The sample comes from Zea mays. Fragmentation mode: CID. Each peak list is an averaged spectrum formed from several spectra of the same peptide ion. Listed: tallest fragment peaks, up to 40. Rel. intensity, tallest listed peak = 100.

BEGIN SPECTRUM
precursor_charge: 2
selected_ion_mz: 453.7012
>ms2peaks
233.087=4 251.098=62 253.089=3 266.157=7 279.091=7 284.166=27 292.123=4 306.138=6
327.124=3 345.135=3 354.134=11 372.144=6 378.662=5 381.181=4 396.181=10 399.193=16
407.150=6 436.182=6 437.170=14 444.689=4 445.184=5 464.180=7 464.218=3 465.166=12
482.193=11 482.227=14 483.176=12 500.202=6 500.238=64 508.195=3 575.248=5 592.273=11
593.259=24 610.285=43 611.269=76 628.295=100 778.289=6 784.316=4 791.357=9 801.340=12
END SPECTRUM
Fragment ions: y2 = 284.166 | y3 = 399.193 | y4 = 500.238 | y5 = 628.295 | y6 = 791.357 | y6²⁺ = 396.181 | b2 = 279.091 | b3 = 407.150 | b4 = 508.195 | y2-H2O = 266.157 | y3-H2O = 381.181 | y4-H2O = 482.227 | y5-H2O = 610.285 | y5-NH3 = 611.269 | y5-NH3²⁺ = 306.138 | a2 = 251.098 | p-H2O²⁺ = 444.689 | p-NH3²⁺ = 445.184 | int DH = 253.089 | int YQ = 292.123 | int QTD-H2O = 327.124 | int QTD = 345.135 | int TDH = 354.134 | int QTDH = 482.193
Top candidate: DYQTDHK (confidence 99%)
Elemental formula: C38H55N11O15; Monoisotopic mass: 905.3879 Da; Share of listed intensity explained: 78%